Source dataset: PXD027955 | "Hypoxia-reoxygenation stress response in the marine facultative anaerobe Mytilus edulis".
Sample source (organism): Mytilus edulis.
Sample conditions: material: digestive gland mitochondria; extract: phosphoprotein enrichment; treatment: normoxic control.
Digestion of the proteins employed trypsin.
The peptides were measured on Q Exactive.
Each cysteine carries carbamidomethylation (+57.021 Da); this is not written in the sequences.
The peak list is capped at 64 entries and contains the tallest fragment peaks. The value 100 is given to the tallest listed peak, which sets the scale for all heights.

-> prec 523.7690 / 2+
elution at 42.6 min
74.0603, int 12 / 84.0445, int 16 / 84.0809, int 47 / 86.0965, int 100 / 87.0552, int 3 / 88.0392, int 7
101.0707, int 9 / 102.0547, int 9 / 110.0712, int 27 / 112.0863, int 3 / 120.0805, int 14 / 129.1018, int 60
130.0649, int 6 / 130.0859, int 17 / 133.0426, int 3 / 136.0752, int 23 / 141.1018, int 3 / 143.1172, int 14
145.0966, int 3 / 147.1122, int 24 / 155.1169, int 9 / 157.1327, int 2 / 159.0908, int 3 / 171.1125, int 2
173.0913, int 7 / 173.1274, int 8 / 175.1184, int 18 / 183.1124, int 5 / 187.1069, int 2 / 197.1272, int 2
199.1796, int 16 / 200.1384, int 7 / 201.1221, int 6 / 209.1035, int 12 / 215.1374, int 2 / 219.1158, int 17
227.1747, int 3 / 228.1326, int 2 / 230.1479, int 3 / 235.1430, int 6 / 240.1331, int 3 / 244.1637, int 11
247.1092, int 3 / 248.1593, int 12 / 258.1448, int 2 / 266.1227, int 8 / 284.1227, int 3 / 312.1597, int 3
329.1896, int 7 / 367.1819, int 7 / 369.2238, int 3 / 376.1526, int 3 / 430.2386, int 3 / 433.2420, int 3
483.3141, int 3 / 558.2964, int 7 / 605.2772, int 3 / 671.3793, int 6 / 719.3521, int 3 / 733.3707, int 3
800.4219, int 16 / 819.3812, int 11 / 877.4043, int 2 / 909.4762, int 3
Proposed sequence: M(+15.99)VEIQTPGR
P(correct): 0.99
PTMs: oxidation on M1
Mass error: +0.8 ppm
Intensity explained: 35%
Bonds covered: 6 of 8
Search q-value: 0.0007
Order taken from the database: M1-V2, P7-G8
Peak assignments:
ion	m/z
T immonium	74.0603
E-H2O immonium	84.0445
L/I immonium	86.0965
Q immonium	101.0707
E immonium	102.0547
R-NH3 immonium	112.0863
y1	175.1184
b2-CH4SO	183.1124
a2	219.1158
b2	247.1092
y3	329.1896
b3	376.1526
y4	430.2386
y5	558.2964
y6	671.3793
y7	800.4219